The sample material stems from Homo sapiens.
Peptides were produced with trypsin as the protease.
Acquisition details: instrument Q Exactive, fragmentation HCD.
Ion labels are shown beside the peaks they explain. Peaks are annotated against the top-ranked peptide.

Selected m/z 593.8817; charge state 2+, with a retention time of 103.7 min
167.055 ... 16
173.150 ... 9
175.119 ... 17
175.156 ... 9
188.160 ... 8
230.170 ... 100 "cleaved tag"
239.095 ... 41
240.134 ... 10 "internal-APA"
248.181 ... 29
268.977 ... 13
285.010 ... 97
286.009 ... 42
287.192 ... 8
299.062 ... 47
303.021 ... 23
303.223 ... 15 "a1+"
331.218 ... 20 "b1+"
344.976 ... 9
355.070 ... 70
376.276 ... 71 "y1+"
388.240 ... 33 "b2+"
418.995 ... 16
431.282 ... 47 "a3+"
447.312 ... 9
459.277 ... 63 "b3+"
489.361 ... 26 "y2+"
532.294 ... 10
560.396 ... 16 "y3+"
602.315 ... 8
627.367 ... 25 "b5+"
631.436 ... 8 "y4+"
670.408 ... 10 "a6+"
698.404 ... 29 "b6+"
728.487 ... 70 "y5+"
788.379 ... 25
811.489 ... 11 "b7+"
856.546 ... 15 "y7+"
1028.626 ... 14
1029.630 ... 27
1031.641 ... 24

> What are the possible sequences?
[TMT6plex]-TGAPAAIK[TMT6plex]
Conf.: 0.99

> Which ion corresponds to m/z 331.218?
It is b1+ at m/z 331.218: the first residue (T), charge 1+.

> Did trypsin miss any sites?
It has none.